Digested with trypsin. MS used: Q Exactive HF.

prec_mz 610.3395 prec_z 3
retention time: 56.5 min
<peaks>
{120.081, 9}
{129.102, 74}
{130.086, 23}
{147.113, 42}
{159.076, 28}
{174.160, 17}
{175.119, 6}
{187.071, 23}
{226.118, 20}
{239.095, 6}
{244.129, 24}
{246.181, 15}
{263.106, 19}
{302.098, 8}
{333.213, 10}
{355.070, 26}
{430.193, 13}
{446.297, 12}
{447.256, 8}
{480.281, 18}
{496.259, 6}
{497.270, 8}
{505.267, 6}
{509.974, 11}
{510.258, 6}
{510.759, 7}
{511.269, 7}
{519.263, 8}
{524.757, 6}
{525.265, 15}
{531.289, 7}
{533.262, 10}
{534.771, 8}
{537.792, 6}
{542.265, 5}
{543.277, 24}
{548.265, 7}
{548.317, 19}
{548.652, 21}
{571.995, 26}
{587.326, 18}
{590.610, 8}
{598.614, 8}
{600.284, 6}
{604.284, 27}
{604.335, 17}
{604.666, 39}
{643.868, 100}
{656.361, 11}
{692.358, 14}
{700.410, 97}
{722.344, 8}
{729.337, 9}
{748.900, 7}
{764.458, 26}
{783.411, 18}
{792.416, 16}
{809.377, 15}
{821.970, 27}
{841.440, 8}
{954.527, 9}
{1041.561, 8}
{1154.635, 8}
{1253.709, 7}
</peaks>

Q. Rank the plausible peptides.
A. DADKIIVDRVEELSVK (almost certain)

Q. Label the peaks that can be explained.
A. 643.868 is y11++ | 700.410 is y12++ | 129.102 is y1-H2O+ | 147.113 is y1+ | 604.666 is p-NH3+++ | 159.076 is a2+ | 821.970 is y14++ | 571.995 is y15+++ | 764.458 is y13++ | 543.277 is b5+ | 244.129 is internal DK | 130.086 is y1-NH3+ | 187.071 is b2+ | 548.652 is y14+++ iso1 | 548.317 is y14+++ | 783.411 is b14-H2O++ | 587.326 is y10++ | 480.281 is y8++ | 604.335 is p-H2O+++ | 792.416 is b14++ | 525.265 is b5-H2O+ | 246.181 is y2+ | 692.358 is b12++ | 430.193 is b4+ | 446.297 is y4+ | 509.974 is y13+++ | 656.361 is b6+ | 333.213 is y3+ | 302.098 is b3+ | 748.900 is b13++ | 537.792 is y9++ | 505.267 is b9-NH3++